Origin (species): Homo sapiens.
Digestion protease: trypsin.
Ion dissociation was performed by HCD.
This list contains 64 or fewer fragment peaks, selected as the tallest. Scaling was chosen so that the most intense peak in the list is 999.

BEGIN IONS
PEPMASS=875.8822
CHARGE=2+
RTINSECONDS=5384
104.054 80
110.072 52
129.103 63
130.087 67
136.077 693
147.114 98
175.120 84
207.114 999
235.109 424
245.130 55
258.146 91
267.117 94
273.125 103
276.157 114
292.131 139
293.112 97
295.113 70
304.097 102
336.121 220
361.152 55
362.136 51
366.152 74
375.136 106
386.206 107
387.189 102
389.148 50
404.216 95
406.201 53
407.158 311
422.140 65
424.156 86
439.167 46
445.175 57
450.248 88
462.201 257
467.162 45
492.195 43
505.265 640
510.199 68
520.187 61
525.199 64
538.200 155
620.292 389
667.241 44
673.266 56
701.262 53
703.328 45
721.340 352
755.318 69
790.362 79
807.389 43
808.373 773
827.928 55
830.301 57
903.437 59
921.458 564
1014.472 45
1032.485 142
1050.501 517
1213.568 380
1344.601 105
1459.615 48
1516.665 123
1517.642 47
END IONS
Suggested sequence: AYGDMYELSTN(deam)TQEK
Reliability: secure
Error: +5.4 ppm
From protein: Regulator of microtubule dynamics protein 2 (RMDN2, Q96LZ7)
Position in protein: 223-237
Measured neutral mass: 1749.750 Da
Identified fragments: Imm-M (104.054); y1-H2O (129.103); y1-NH3 (130.087); Imm-Y (136.077); y1 (147.114); a2 (207.114); b2 (235.109); y2-H2O (258.146); internal MY-CO (267.117); y2 (276.157); b3 (292.131); internal MY (295.113); internal GDM (304.097); internal YGD (336.121); y3-H2O (386.206); y3-NH3 (387.189); b4-H2O (389.148); y3 (404.216); internal YEL (406.201); b4 (407.158); internal MYE (424.156); internal YGDM (467.162); y4 (505.265); b5-H2O (520.187); b5 (538.200); y5 (620.292); a6 (673.266); b6 (701.262); y6-H2O (703.328); y6 (721.340); y7-H2O (790.362); y7 (808.373); b7 (830.301); y8 (921.458); y9-H2O (1032.485); y9 (1050.501); y10 (1213.568); y11 (1344.601); y13 (1516.665)